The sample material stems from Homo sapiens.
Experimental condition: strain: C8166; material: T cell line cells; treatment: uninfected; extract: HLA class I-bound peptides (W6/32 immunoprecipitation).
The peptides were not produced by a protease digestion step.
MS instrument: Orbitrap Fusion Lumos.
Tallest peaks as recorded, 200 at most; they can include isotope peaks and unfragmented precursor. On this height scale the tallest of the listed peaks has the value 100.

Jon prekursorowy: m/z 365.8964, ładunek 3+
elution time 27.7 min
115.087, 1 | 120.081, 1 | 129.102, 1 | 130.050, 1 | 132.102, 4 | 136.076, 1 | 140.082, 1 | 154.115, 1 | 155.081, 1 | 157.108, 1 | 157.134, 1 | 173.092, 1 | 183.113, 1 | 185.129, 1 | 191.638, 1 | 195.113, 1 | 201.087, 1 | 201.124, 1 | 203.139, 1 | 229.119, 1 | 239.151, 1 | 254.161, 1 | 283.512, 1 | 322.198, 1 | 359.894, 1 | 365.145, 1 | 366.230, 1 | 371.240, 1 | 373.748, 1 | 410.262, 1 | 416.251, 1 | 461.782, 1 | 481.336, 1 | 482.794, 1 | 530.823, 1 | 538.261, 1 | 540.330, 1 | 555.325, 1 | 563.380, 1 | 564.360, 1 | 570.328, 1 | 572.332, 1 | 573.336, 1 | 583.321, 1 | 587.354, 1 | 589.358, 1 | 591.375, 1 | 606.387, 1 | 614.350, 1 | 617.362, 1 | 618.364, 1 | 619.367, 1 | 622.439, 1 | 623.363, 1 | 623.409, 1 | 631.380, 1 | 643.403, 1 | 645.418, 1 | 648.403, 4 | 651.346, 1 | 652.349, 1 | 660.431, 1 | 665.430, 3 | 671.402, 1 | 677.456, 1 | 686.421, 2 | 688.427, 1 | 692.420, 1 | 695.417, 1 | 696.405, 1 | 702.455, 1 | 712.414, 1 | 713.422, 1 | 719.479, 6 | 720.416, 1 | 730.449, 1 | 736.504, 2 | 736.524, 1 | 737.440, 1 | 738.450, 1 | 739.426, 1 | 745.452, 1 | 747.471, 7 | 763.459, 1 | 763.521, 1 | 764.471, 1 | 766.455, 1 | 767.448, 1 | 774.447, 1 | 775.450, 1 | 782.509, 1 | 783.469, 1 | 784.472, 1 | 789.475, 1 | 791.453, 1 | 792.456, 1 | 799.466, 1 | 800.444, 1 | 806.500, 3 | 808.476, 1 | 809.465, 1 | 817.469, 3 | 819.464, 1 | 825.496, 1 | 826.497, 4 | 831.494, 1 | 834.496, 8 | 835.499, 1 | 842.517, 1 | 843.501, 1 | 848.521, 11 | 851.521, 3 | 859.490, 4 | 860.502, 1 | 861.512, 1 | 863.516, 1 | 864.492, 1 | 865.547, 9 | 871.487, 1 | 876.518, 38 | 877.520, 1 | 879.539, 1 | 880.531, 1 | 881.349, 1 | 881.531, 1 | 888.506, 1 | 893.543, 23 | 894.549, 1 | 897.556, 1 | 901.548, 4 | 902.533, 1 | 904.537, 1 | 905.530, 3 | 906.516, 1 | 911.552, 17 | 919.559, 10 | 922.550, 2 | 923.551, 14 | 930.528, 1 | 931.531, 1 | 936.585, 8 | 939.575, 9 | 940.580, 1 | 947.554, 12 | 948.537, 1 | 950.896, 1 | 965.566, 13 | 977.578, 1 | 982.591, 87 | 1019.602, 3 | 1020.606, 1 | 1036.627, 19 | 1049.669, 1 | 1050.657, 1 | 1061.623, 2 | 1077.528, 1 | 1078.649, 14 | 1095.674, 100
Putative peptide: RPRVRVEAL - 0.99
Elemental formula: C47H86N18O12; Explained intensity: 45%; Cleavages seen: 7 of 8; Protein: Cysteine desulfurase (NFS1, Q9Y697); Observed mass: 1094.667 Da
Marked peaks: 1095.67 precursor, 876.52 b7-NH3, 893.54 b7, 947.55 b8-NH3, 939.58 y8, 865.55 a7, 747.47 b6-NH3, 132.10 y1, 648.40 b5-NH3, 665.43 b5, 922.55 y8-NH3, 686.42 y6, 461.78 y8-NH3++, 410.26 b3, 203.14 y2, 482.79 b8++, 254.16 b2, 373.75 b6-H2O++, 359.89 precursor-H2O+++, 825.50 y7-NH3, 587.35 y5, 737.44 internal-PRVRVE, 842.52 y7, 185.13 y2-H2O, 894.55 b7 isotope, 570.33 y5-NH3, 738.45 internal-PRVRVE isotope, 877.52 b7-NH3 isotope, 940.58 y8 isotope